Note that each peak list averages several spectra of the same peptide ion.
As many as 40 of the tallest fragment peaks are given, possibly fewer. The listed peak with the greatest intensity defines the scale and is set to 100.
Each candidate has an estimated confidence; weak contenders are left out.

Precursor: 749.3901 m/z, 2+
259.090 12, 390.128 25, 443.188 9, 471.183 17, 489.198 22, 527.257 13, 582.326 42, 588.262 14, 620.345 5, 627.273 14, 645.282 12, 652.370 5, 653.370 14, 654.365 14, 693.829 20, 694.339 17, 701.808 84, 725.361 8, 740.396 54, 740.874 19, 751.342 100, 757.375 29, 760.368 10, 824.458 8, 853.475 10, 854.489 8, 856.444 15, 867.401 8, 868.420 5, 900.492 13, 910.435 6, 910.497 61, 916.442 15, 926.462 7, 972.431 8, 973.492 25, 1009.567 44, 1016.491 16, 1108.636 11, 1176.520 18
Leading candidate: EEMVVGLSAPGPVGR
Probability correct: 0.99
Mods: none
Molecular formula: C64H108N18O21S
Calculated mass: 1496.7657 Da
Assignments:
259.090 12 b(2)+, 390.128 25 b(3)+, 443.188 9 unassigned, 471.183 17 b(4)-H2O+, 489.198 22 b(4)+, 527.257 13 unassigned, 582.326 42 y(6)+, 588.262 14 b(5)+, 620.345 5 y(13)++, 627.273 14 b(6)-H2O+, 645.282 12 b(6)+, 652.370 5 unassigned, 653.370 14 y(7)+, 654.365 14 unassigned, 693.829 20 unassigned, 694.339 17 unassigned, 701.808 84 unassigned, 725.361 8 unassigned, 740.396 54 y(8)+, 740.874 19 parent-NH3++, 751.342 100 unassigned, 757.375 29 unassigned, 760.368 10 unassigned, 824.458 8 unassigned, 853.475 10 y(9)+, 854.489 8 y(9)+ 13C, 856.444 15 unassigned, 867.401 8 unassigned, 868.420 5 unassigned, 900.492 13 unassigned, 910.435 6 unassigned, 910.497 61 y(10)+, 916.442 15 b(9)+, 926.462 7 unassigned, 972.431 8 unassigned, 973.492 25 unassigned, 1009.567 44 y(11)+, 1016.491 16 unassigned, 1108.636 11 y(12)+, 1176.520 18 unassigned

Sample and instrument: Sample origin: Zea mays. The data were collected using CID fragmentation.